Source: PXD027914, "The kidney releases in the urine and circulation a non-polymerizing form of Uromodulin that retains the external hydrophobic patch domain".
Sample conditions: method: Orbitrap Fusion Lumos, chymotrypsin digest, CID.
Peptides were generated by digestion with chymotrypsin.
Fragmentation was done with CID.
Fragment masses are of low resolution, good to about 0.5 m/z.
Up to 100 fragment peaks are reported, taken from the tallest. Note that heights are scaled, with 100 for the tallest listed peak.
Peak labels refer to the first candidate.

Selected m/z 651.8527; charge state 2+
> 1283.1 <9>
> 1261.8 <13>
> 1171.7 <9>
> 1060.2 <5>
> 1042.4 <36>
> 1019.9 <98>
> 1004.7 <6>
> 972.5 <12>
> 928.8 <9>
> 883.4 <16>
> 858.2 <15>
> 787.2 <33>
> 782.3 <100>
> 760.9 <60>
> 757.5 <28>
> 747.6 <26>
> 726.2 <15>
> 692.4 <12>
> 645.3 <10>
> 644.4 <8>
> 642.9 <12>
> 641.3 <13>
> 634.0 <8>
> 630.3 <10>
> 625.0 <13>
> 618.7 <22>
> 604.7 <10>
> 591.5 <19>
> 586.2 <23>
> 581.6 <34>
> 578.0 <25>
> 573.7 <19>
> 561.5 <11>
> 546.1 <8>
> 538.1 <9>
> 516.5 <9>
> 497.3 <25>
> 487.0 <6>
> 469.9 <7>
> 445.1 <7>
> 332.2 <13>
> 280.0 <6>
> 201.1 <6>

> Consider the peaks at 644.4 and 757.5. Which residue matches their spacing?
The gap amounts to 113.1; the matching residue is leucine or isoleucine (L/I) at residue mass 113.1.

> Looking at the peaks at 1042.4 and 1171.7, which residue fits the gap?
The interval measures 129.3 and matches glutamate (E), residue mass 129.0.

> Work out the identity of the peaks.
y(3) = 332.2 | y(4) = 445.1 | y(6) = 644.4 | y(7) = 757.5 | b(5) = 546.1 | b(7) = 787.2 | b(8) = 858.2 | b(10) = 1042.4 | b(11) = 1171.7 | b(6)-H2O = 641.3 | precursor-H2O^2 = 642.9

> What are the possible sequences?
{"LMDSVIQALAEL": 0.99}